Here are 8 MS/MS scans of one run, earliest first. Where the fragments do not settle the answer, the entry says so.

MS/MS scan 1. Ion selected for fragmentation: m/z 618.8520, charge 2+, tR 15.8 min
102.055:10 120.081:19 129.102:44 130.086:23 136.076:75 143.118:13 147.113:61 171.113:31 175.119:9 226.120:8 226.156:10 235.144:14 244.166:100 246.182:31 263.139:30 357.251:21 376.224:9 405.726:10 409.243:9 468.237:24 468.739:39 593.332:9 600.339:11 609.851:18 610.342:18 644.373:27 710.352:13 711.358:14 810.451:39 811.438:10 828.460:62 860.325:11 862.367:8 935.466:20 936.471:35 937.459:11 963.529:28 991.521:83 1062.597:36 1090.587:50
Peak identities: 147.113 = y(1); 246.182 = y(2); 409.243 = y(3); 593.332 = y(5); 644.373 = b(6); 828.460 = b(8); 991.521 = b(9); 1090.587 = b(10); 129.102 = y(1)-H2O; 130.086 = y(1)-NH3; 810.451 = b(8)-H2O; 811.438 = b(8)-NH3; 405.726 = b(8)-H2O²⁺; 963.529 = a(9); 1062.597 = a(10); 609.851 = precursor-H2O²⁺; 610.342 = precursor-NH3²⁺; 235.144 = int(YV-CO); 263.139 = int(YV); 136.076 = imm Y
Potential peptides:
* RSIVTSPSYVK: 90%
Error: +1.7 ppm; From protein: Dipeptidyl-peptidase IV (Celly_3275, F0RF75)

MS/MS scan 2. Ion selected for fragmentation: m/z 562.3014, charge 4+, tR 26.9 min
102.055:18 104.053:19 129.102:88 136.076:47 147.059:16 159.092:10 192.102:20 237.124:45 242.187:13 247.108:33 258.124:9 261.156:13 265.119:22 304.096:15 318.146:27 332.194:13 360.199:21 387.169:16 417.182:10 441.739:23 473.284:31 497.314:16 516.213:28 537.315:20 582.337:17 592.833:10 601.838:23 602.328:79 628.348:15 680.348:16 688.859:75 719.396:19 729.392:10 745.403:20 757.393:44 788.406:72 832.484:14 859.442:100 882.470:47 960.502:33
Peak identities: 261.156 = y(2); 332.194 = y(3); 582.337 = y(5); 719.396 = y(6); 360.199 = y(6)²⁺; 832.484 = y(7); 537.315 = y(9)²⁺; 601.838 = y(10)²⁺; 688.859 = y(11)²⁺; 745.403 = y(12)²⁺; 242.187 = b(2); 497.314 = b(5); 628.348 = b(6); 757.393 = b(7); 129.102 = y(1)-H2O; 592.833 = y(10)-H2O²⁺; 680.348 = y(11)-NH3²⁺; 387.169 = int(PTGM); 417.182 = int(EIC[+71.0371]); 516.213 = int(PTGME); 102.055 = imm E; 104.053 = imm M
Potential peptides:
* KIPTGMEIC[+71.0371]EIQLHHLANK: 90%
From protein: RNA helicase (Celly_0324, F0RHQ0)

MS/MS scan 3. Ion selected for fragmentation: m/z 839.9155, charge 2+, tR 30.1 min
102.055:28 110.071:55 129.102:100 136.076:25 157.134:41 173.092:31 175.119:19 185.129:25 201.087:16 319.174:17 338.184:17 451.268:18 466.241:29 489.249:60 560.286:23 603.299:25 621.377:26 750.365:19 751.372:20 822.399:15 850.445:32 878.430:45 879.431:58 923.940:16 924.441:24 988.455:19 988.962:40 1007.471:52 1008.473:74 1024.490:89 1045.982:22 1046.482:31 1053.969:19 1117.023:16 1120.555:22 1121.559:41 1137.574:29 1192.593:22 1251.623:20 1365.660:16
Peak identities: 175.119 = y(1); 338.184 = y(2); 451.268 = y(3); 621.377 = y(5); 850.445 = y(7); 1024.490 = y(8); 1137.574 = y(9); 1251.623 = y(10); 1365.660 = y(11); 185.129 = b(2); 1007.471 = y(8)-NH3; 1120.555 = y(9)-NH3; 560.286 = y(9)-H2O²⁺; 157.134 = a(2); 102.055 = imm E; 136.076 = imm Y
Potential peptides:
* AIENNLC[+71.0371]NDGLLYR: 90%
From protein: Glycoside hydrolase 15-related protein (Celly_2541, F0RIL4)

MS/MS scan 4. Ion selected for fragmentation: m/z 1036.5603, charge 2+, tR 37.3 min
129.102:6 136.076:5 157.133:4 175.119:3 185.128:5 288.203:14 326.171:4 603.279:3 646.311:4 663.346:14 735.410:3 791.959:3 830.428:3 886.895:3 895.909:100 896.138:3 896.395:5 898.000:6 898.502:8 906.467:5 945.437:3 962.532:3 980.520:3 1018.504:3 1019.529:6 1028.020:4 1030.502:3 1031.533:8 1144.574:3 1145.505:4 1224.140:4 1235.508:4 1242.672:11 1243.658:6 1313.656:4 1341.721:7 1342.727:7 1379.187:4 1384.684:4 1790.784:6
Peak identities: 175.119 = y(1); 288.203 = y(2); 1242.672 = y(11); 1341.721 = y(12); 735.410 = y(13)²⁺; 791.959 = y(14)²⁺; 898.000 = y(16)²⁺; 603.279 = b(5); 830.428 = b(7); 136.076 = imm Y; 898.502 = y(16)²⁺ isotope; 1342.727 = y(12) isotope
Potential peptides:
* YNPDLKVGDNVEVLIDIR: 90%
Error: +5.3 ppm; From protein: Small ribosomal subunit protein bS1 (Celly_0178, F0RGI8)

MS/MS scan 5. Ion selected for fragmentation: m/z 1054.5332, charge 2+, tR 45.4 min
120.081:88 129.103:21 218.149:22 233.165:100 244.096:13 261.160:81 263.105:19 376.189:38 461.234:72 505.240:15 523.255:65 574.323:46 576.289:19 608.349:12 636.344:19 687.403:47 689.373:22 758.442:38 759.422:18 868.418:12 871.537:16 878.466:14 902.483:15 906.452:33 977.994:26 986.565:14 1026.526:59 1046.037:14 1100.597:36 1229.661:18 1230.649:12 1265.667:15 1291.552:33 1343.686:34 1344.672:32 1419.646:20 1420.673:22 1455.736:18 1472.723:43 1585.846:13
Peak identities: 218.149 = y(2); 461.234 = y(4); 574.323 = y(5); 687.403 = y(6); 758.442 = y(7); 871.537 = y(8); 986.565 = y(9); 1100.597 = y(10); 1229.661 = y(11); 1343.686 = y(12); 1472.723 = y(13); 261.160 = b(2); 523.255 = b(4); 636.344 = b(5); 129.103 = y(1)-H2O; 505.240 = b(4)-H2O; 233.165 = a(2); 608.349 = a(5); 1046.037 = precursor-NH3²⁺; 244.096 = int(EN); 263.105 = int(FD); 376.189 = int(IFD); 120.081 = imm F
Potential peptides:
* FIFDIENENDLALINEAK: 98%
Error: +2.1 ppm; From protein: Response regulator receiver (Celly_2658, F0R9Y0)

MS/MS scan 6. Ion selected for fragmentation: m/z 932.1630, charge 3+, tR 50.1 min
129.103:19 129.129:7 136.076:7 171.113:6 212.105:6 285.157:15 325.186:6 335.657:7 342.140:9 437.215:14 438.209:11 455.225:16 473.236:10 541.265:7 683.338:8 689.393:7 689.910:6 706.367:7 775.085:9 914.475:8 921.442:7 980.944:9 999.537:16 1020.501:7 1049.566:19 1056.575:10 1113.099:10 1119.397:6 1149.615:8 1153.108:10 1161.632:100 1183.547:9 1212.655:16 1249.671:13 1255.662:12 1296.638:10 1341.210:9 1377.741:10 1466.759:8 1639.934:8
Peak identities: 1049.566 = y(9); 1249.671 = y(11); 689.393 = y(12)²⁺; 1639.934 = y(14); 999.537 = y(18)²⁺; 1113.099 = y(20)²⁺; 1161.632 = y(21)²⁺; 1255.662 = y(23)²⁺; 1341.210 = y(25)²⁺; 171.113 = b(2); 285.157 = b(3); 473.236 = b(5); 129.103 = y(1)-H2O; 1153.108 = y(21)-NH3²⁺; 455.225 = b(5)-H2O; 212.105 = int(PN); 325.186 = int(PNI); 541.265 = int(PNITD); 136.076 = imm Y
Potential peptides:
* IGNSTPNITDAAYVKTVFNTLQDAIK: 90%
Error: +4.4 ppm; From protein: Phosphoribosylformylglycinamidine synthase (purL, F0RIM6)

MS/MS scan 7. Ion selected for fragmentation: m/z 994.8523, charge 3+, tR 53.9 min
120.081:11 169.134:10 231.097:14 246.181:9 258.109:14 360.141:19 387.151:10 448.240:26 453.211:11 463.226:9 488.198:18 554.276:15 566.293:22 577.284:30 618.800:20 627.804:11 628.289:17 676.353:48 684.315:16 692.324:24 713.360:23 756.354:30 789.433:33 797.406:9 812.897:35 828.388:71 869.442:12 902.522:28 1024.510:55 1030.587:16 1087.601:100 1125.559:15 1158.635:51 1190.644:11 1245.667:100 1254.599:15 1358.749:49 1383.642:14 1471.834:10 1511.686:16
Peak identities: 1245.667 = y(12); 1358.749 = y(13); 1471.834 = y(14); 1383.642 = b(12); 692.324 = b(12)²⁺; 1511.686 = b(13); 756.354 = b(13)²⁺; 812.897 = b(14)²⁺; 869.442 = b(15)²⁺
Potential peptides:
* THSQPM[Oxidation]TPLSMRQLLLISAIDDNGSLK: 45%
* THSQPMTPLSM[Oxidation]RQLLLISAIDDNGSLK: 15%
These differ only in where the modification sits.

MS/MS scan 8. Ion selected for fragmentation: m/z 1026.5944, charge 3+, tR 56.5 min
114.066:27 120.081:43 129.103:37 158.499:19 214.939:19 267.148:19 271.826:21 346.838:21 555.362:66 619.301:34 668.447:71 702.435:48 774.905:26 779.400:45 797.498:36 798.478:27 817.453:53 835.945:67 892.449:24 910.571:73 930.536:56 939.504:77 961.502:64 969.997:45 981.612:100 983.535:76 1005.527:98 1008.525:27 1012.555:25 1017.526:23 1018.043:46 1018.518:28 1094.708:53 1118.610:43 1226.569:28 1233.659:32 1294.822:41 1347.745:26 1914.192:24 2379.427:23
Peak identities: 668.447 = y(6); 797.498 = y(7); 910.571 = y(8); 981.612 = y(9); 1094.708 = y(10); 1294.822 = y(12); 619.301 = b(5); 779.400 = b(13)²⁺; 835.945 = b(14)²⁺; 983.535 = b(17)-H2O²⁺
Potential peptides:
* YLENVPTKQELQNIISLLAIEPIALVR: 90%
Error: +2.5 ppm; From protein: Arsenate reductase (Celly_2712, F0RAG6)

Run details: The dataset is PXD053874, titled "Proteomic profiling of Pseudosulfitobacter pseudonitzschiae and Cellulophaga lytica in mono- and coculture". The study's record names Cellulophaga lytica and Pseudosulfitobacter pseudonitzschiae. The sample: material: cells from agar colonies; medium: RMAR agar (1.2% agar). Proteolytic enzyme: trypsin. MS/MS on Orbitrap Exploris 480, fragmentation by HCD.